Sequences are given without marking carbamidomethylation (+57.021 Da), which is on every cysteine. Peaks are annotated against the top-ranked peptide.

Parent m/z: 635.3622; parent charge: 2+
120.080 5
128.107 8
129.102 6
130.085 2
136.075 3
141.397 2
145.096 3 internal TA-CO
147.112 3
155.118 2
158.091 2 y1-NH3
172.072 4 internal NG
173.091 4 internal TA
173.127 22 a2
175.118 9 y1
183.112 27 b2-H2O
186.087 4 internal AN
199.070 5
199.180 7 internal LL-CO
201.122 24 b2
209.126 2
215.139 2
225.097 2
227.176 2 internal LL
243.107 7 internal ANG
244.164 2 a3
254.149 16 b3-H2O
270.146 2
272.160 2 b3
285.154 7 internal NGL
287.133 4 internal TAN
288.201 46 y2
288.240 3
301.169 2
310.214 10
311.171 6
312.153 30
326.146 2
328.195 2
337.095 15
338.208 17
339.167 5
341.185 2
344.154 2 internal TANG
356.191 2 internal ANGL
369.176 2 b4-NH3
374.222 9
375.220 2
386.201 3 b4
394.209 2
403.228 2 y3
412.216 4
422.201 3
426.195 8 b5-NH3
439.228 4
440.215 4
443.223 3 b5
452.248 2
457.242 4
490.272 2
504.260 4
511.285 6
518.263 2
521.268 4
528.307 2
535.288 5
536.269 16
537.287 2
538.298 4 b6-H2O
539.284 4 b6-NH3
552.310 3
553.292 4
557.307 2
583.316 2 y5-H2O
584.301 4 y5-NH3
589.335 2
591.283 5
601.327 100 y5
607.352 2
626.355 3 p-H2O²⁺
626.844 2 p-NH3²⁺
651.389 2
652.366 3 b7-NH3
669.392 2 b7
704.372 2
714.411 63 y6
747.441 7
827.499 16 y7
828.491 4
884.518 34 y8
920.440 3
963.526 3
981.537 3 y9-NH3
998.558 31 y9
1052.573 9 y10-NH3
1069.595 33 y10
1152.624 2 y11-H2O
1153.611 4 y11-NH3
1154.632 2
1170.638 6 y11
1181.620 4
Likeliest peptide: VTANGLLPTDLR
Reliability: 0.99
Close rivals: none
Mods: none | Formula: C55H96N16O18 | Calculated monoisotopic mass: 1268.7089 Da | Matched intensity: 67% | Cleavages seen: 10 of 11 | Protein: Protein phosphatase ppm-1.A (ppm-1.A, Q19775) | Taxon: Caenorhabditis elegans

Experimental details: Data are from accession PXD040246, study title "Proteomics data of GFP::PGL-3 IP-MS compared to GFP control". The sample was obtained from Caenorhabditis elegans. Sample details: material: embryos; treatment: heat stress (26 °C); extract: GFP-Trap immunoprecipitation. Enzyme used for proteolysis: trypsin. Spectra were acquired by HCD fragmentation; the instrument was Orbitrap Exploris 480.